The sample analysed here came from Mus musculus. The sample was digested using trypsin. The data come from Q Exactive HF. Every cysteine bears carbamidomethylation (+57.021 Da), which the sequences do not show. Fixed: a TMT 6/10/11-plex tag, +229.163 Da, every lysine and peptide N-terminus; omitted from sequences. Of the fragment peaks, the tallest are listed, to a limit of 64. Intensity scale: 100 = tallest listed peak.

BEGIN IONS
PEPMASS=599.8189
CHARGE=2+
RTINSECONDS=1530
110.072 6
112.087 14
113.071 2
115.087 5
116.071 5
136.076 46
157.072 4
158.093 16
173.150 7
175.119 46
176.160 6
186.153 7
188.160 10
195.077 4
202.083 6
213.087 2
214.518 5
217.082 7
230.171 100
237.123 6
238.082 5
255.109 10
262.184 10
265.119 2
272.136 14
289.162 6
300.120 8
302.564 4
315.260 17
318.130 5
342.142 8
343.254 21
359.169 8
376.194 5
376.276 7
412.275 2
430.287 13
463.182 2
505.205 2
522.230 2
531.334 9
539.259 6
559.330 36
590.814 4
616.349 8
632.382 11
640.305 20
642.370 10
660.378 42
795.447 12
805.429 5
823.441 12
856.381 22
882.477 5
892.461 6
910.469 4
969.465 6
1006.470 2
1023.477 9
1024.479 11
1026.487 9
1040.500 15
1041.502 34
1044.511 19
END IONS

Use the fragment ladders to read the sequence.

Taking the precursor at m/z 599.8189 with its charge of 2+, we get a neutral mass of 1197.623 Da.

The y ions, taken from the C-terminus, build up from water plus a proton (19.018):
y1 175.119: +156.101 = R
y2 289.162: +114.043 = N
y3 376.194: +87.032 = S
y4 539.259: +163.065 = Y
y5 640.305: +101.046 = T
y7 856.381: +216.076 = a gap that may be D + T, or E + S (this step gives no order)
What is left from the last y ion to MH+: 342.25 = L/I with the terminal +229.16

We read the b series from the N-terminus, starting from a proton (1.007):
b1 343.254: +342.247 = L/I with the terminal +229.16
b2 430.287: +87.033 = S
b3 559.330: +129.043 = E
b4 660.378: +101.048 = T
b5 823.441: +163.063 = Y
b6 910.469: +87.028 = S
From the end of the b ladder to the whole peptide (MH+, less water): 270.15 = a gap that may be N + R (this step gives no order)

Peptide match LSETYSNR; calc. mass 1197.619 Da. The mass differences alone cannot distinguish L from I.

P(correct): 0.99
Marked peaks: [(112.087, "imm(R-NH3)"), (136.076, "imm(Y)"), (158.093, "y1-NH3"), (175.119, "y1"), (202.083, "int SN"), (217.082, "int SE"), (230.171, "tag ion"), (237.123, "int TY-CO"), (265.119, "int TY"), (272.136, "y2-NH3"), (289.162, "y2"), (300.120, "int SET-H2O"), (315.260, "a1"), (318.130, "int SET"), (343.254, "b1"), (359.169, "y3-NH3"), (376.194, "y3"), (412.275, "b2-H2O"), (430.287, "b2"), (522.230, "y4-NH3"), (531.334, "a3"), (539.259, "y4"), (559.330, "b3"), (590.814, "precursor-H2O++"), (632.382, "a4"), (640.305, "y5"), (642.370, "b4-H2O"), (660.378, "b4"), (795.447, "a5"), (805.429, "b5-H2O"), (823.441, "b5"), (856.381, "y7"), (882.477, "a6"), (892.461, "b6-H2O"), (910.469, "b6")]